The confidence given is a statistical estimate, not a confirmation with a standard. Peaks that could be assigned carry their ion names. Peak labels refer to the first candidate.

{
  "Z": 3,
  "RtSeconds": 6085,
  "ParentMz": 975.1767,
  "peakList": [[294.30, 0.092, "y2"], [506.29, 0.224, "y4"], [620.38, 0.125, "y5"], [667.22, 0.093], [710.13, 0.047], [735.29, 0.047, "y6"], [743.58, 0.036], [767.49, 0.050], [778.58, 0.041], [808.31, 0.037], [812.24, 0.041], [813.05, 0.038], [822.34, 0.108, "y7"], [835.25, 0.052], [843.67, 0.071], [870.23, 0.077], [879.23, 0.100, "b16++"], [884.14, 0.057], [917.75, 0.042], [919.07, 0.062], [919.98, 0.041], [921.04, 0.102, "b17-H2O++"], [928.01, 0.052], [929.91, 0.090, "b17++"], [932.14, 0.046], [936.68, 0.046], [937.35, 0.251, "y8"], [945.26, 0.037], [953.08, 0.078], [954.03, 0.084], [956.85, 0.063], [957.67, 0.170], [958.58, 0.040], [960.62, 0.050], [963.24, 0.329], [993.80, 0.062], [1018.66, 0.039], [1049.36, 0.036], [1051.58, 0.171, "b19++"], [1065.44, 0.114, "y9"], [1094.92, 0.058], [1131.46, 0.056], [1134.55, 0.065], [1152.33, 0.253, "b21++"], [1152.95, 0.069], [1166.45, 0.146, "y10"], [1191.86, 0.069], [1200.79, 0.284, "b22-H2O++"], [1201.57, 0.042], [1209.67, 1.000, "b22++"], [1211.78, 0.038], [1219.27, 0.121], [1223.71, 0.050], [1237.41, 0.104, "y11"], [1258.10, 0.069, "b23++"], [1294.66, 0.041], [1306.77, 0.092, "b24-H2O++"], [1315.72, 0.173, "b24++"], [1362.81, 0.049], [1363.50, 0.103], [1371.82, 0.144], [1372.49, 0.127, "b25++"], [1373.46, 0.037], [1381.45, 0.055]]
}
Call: K(+6.02)PSETQELVQQVLSLATQDSDNPDLR(+6.02)
Estimated confidence: near certain, 99%
Modifications: a heavy SILAC label on K1 and a heavy SILAC label on R26; Theoretical neutral mass: 2922.4973 Da; Precursor mass error: +3.7 ppm; Backbone bonds with an ion: 11 of 25; Source protein: AP-2 complex subunit beta (Ap2b1, Q9DBG3); Position in protein: 495-520; Stretches of unproven order: K1-L15

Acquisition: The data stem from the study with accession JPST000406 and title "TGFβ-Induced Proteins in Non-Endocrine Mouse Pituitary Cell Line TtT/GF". The biological material was derived from Mus musculus. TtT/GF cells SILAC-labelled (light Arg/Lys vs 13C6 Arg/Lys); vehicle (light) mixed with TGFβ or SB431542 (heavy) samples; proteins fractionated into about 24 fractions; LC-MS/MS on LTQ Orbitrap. Experimental condition: strain: TtT/GF; material: cultured cells; silac mix: vehicle (light) and SB431542 TGFβ receptor I inhibitor (heavy); fraction: fraction 2. The protease used was trypsin. The instrument was LTQ Orbitrap. Low-resolution MS/MS; allow 0.5 m/z on fragment masses.